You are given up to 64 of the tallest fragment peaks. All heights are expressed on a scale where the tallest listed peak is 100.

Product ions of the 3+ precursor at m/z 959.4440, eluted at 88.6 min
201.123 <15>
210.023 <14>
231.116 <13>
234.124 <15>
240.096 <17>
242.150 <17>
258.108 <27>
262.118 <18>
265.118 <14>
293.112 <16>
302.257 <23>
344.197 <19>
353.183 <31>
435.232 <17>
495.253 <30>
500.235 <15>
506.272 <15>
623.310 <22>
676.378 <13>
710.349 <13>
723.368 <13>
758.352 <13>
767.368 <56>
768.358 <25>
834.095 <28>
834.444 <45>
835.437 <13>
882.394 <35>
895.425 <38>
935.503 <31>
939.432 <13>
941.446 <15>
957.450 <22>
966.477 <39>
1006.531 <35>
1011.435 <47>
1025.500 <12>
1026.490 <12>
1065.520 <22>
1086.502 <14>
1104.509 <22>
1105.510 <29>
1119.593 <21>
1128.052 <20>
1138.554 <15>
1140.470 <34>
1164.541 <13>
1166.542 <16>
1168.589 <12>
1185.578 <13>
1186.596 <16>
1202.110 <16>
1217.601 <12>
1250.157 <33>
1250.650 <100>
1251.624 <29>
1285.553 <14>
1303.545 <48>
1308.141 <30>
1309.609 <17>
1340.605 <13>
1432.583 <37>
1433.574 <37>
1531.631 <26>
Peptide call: EQIESLGAEFLQVEYEEDGSGAGGYAK - 99%
Modified residues: none
Monoisotopic mass: 2875.3036 Da
Matched intensity: 41%
Bond coverage: 15 of 26
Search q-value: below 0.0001
Taxon: Ectocarpus siliculosus
Order taken from the database: E1-Q2, I3-E4, S5-E9, G21-A22, G23-K27
Fragment ions:
* 495.253 = y5
* 623.310 = y7
* 710.349 = y8
* 767.368 = y9
* 882.394 = y10
* 1011.435 = y11
* 1140.470 = y12
* 1303.545 = y13
* 1432.583 = y14
* 1531.631 = y15
* 258.108 = b2
* 500.235 = b4
* 957.450 = b9
* 1104.509 = b10
* 1217.601 = b11
* 201.123 = y2-NH3
* 240.096 = b2-H2O
* 353.183 = b3-H2O
* 939.432 = b9-H2O
* 1086.502 = b10-H2O
* 242.150 = internal LGA
* 1105.510 = b10 M+1
* 1433.574 = y14 M+1
Probable co-eluting peptide: VMLMPEDKPETDLIM[Oxidation]IATGTGIAPYR, 3+, precursor 960.15. Ions: b2 231.116, b3 344.197, y3 435.232, y4 506.272, y6 676.378, y8 834.444, y10 1006.531

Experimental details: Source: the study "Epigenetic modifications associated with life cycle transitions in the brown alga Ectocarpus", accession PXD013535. Sample origin: Ectocarpus siliculosus. Experimental condition: strain: Ec32; material: histones from isolated nuclei; extract: acid-extracted histones, SDS-PAGE gel band, protease digest. Protease used: trypsin. Mass spectrometer Q Exactive HF-X, fragmentation HCD.